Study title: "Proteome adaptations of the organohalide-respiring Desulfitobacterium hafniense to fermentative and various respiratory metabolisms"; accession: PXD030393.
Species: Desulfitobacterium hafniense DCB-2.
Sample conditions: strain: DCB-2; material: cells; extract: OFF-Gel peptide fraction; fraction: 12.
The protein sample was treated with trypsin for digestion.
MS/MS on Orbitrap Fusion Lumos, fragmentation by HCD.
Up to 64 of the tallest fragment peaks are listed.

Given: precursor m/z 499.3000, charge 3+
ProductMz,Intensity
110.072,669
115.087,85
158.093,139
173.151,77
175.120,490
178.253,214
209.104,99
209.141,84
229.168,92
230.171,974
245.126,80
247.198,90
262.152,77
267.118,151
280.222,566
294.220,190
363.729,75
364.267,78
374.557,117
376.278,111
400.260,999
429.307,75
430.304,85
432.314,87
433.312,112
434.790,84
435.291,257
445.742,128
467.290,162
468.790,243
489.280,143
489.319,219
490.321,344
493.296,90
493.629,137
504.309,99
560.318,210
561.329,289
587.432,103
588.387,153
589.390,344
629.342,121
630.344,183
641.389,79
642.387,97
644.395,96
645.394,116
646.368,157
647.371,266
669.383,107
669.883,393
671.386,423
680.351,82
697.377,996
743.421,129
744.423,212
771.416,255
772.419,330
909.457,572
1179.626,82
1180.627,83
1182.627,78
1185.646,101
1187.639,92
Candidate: [+229.1629]-K[+229.1629]PDHANISR
Certainty: very high
Alternatives: n/a
Mods: a TMT 6/10/11-plex tag on the N-terminus and a TMT 6/10/11-plex tag on K1
Mass error: +7.3 ppm
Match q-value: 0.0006
Protein's organism: Desulfitobacterium hafniense
Specificity: one end was not made by the enzyme
Assignments: y1 = 175.12 | y2 = 262.15 | y4 = 489.28 | y5 = 560.32 | y6 = 697.38 | y8 = 909.46 | b1 = 587.43 | b1²⁺ = 294.22 | b3²⁺ = 400.26 | b4²⁺ = 468.79 | b5²⁺ = 504.31 | b6²⁺ = 561.33 | y1-NH3 = 158.09 | y2-NH3 = 245.13 | y6-NH3 = 680.35 | precursor-H2O³⁺ = 493.30 | int(HA) = 209.10 | Imm-H = 110.07 | tag ion = 230.17 | precursor-H2O³⁺ isotope = 493.63